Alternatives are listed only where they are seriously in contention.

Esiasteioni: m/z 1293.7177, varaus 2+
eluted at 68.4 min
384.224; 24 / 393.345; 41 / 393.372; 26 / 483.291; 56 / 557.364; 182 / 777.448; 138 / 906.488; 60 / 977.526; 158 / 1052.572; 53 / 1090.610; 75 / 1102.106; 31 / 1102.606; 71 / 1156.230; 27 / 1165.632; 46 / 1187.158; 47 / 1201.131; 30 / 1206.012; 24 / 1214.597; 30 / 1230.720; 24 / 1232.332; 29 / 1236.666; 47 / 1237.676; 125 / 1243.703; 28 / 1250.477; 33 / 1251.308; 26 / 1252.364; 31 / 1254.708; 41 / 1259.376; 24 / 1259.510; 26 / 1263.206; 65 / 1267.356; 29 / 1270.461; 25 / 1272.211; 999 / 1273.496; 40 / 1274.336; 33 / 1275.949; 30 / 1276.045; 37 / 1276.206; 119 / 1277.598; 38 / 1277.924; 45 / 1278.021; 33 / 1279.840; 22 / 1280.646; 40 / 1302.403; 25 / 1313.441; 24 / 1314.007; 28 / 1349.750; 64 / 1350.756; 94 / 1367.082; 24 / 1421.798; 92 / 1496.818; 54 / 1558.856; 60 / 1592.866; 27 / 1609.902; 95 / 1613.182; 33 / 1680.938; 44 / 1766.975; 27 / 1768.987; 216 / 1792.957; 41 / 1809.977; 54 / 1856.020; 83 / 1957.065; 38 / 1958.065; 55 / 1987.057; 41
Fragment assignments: 557.364 is y5; 777.448 is y7 +GY; 906.488 is y8 +E; 977.526 is y9 +A; 1090.610 is y10 +I; 1237.676 is y11 +F; 1350.756 is y12 +L; 1421.798 is y13 +A; 1558.856 is y14 +H; 1768.987 is y16 +PL; 1856.020 is y17 +S; 1957.065 is y18 +T; 1052.572 is y19^2 +F; 1102.106 is y20^2 +V; 1187.158 is y22^2 +GL; 1243.703 is y23^2 +I; 384.224 is b4; 483.291 is b5 +V; 1165.632 is b11; 1236.666 is b12 +A; 1349.750 is b13 +L; 1496.818 is b14 +F; 1609.902 is b15 +I; 1680.938 is b16 +A; 1809.977 is b17 +E; 1102.606 is y20^2 13C; 1958.065 is y18 13C
Hits: {"[+43.0058]-GIGLVFTSPLHALFIAEGYPLSIK": "medium, 80%"}
Precursor neutral mass: 2585.421 Da

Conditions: Proteolytic enzyme: trypsin. Fragmentation by CID; spectra measured on LTQ Orbitrap.